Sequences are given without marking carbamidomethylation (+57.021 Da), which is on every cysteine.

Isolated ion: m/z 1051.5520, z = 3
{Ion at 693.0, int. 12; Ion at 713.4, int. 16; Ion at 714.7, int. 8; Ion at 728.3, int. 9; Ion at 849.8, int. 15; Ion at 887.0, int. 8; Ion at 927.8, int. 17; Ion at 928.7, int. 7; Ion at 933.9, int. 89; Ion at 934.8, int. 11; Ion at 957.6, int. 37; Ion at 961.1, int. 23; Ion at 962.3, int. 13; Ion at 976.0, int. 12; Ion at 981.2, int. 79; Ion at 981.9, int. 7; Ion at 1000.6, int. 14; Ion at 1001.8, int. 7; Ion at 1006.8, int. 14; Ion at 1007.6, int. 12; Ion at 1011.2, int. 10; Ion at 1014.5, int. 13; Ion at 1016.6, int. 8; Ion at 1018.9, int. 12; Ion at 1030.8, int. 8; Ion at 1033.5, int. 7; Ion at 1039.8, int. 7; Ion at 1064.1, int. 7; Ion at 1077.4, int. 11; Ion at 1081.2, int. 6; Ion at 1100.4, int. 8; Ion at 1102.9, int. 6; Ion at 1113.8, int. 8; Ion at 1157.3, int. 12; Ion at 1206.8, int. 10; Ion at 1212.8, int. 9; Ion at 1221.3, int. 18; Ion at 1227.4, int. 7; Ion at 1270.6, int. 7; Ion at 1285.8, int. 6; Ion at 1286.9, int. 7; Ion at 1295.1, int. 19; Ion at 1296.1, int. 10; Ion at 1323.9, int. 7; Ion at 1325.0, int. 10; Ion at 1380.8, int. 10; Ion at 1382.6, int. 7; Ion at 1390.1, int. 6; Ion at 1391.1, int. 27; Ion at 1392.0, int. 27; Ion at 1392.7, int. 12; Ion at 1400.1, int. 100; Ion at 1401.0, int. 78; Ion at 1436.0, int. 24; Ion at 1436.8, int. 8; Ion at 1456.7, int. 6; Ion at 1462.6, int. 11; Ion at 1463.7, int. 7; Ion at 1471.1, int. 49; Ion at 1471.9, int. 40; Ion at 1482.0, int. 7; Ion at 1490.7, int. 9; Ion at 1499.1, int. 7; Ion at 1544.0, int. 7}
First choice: LVAAPLFELYDNAPGYGPIISSLPQLLSR with a potassium ion in place of a proton (+37.956 Da) (unlocalised) - 0.90
From protein: Cleavage and polyadenylation specificity factor subunit 5 (Nudt21, Q4KM65)
Protein's organism: Rattus norvegicus
Interpreted peaks: 713.4 [y6], 849.8 [y16²⁺], 887.0 [b16²⁺], 1000.6 [y9], 1001.8 [y9+i], 1018.9 [y19²⁺], 1077.4 [b20²⁺], 1100.4 [y20²⁺], 1113.8 [y10], 1221.3 [y22²⁺], 1270.6 [b11], 1285.8 [y23-H2O²⁺], 1295.1 [y23²⁺], 1323.9 [y12], 1380.8 [y13], 1400.1 [y25²⁺], 1471.1 [y27²⁺], 1544.0 [y14]

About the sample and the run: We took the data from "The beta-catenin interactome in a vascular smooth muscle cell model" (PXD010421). Sample organism: Rattus norvegicus. Experimental condition: strain: A10 (ATCC CRL-1476); material: aortic vascular smooth muscle cells; medium: high glucose DMEM with 10% fetal bovine serum; treatment: anti-beta-catenin antibody pull-down; extract: immunoprecipitate eluate. Proteins were subjected to digestion with trypsin. MS/MS on LTQ Orbitrap Elite, fragmentation by CID. Low-resolution MS/MS; allow 0.5 m/z on fragment masses.